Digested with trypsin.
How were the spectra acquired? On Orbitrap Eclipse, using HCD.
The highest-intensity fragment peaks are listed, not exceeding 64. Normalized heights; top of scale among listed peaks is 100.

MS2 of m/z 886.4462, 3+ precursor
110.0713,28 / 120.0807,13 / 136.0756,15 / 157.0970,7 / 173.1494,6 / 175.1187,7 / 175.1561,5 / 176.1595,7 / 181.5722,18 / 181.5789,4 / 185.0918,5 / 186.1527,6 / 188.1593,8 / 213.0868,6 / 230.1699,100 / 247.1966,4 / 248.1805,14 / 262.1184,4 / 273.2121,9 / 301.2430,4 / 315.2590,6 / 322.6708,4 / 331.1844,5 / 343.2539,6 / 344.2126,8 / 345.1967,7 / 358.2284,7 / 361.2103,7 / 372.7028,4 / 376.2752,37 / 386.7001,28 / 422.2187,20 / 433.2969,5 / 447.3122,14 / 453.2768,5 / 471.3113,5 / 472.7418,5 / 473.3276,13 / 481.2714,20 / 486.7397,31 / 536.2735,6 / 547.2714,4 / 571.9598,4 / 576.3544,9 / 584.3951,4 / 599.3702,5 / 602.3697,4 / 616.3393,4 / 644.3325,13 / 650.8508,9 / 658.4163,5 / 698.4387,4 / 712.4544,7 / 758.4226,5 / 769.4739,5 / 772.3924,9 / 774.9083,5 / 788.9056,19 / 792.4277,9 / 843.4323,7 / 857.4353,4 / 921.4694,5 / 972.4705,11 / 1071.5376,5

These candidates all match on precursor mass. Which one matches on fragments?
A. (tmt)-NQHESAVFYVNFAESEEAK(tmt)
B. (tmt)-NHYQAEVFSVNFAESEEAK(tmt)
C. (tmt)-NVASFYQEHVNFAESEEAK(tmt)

(tmt)-NHYQAEVFSVNFAESEEAK(tmt), option B.

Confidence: almost certain, 99%
Explained peaks: 376.2752 y1; 447.3122 y2; 576.3544 y3; 792.4277 y5; 921.4694 y6; 344.2126 b1; 481.2714 b2; 644.3325 b3; 322.6708 b3++; 772.3924 b4; 386.7001 b4++; 843.4323 b5; 422.2187 b5++; 972.4705 b6; 486.7397 b6++; 1071.5376 b7; 536.2735 b7++; 453.2768 a2; 616.3393 a3; 262.1184 int NF; 110.0713 imm(H); 120.0807 imm(F); 136.0756 imm(Y); 230.1699 cleaved tag